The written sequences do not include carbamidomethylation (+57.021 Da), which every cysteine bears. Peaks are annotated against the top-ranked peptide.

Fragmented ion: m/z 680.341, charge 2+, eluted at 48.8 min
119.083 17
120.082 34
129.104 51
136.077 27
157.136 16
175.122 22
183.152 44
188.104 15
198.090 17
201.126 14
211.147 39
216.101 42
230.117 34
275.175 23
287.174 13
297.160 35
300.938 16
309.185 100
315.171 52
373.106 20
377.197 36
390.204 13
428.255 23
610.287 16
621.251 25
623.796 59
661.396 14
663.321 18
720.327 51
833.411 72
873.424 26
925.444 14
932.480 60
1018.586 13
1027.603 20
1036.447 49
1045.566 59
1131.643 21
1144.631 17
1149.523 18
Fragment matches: {"175.122": "y1", "183.152": "a2", "211.147": "b2", "297.160": "internal ISN-H2O", "315.171": "internal ISN", "377.197": "y2", "623.796": "y10++", "1036.447": "y8", "1149.523": "y9"}
Plausible peptides:
#1 IPISNDLDDW(ox)R | 90%
PTMs: oxidation on W10
Chemical formula: C59H90N16O21
Theoretical neutral mass: 1358.6466 Da
Matched intensity: 28%
Bond coverage: 5 of 10
Measured neutral mass: 1358.667 Da
Order not fixed by the main ion series: S4-D9

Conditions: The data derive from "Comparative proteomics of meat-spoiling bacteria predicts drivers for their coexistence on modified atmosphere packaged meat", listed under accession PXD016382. Conditions of this sample: material: bacterial cells; medium: meat simulation medium; time: exponential growth phase. Protein digestion was performed with trypsin. Spectra were recorded on Q Exactive HF-X using HCD fragmentation.